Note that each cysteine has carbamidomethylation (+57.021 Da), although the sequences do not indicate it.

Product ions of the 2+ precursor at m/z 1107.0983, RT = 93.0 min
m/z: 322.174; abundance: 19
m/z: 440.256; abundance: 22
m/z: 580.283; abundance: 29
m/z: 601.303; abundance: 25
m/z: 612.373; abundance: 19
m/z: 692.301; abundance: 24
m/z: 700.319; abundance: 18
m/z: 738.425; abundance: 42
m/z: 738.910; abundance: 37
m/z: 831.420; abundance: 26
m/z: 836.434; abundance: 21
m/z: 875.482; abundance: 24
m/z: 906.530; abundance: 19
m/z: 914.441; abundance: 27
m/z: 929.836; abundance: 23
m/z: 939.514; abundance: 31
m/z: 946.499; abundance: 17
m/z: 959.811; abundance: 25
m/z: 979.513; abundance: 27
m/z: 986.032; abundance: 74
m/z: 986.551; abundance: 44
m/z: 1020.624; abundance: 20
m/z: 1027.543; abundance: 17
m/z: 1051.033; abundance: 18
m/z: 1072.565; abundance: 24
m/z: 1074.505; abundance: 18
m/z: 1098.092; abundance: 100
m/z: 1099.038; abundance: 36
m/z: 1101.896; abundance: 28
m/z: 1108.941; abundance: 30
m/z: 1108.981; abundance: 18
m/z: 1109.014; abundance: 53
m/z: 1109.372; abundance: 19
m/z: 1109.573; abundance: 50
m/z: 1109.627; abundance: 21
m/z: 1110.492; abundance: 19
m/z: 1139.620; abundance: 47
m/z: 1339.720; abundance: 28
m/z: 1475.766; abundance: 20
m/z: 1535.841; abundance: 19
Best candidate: ELPVLWHQALLSFVQNYR (90%)
Chemical formula: C105H157N27O26
Precursor error: +1.2 ppm
Share of listed intensity explained: 32%
Bonds covered: 6 of 17
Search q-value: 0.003
Precursor neutral mass: 2212.182 Da
Stretches of unproven order: E1-L2, P3-L5, Q8-A9, L10-V14, Q15-R18
Ions assigned: b3-H2O = 322.174; y4 = 580.283; b6 = 738.425; y13²⁺ = 831.420; b7 = 875.482; y16²⁺ = 986.032; parent-H2O²⁺ = 1098.092; y9 = 1139.620; y12 = 1475.766

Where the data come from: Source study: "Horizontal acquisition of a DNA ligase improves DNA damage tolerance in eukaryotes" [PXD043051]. Species sampled: Adineta vaga. Digested with trypsin. MS instrument: timsTOF Pro.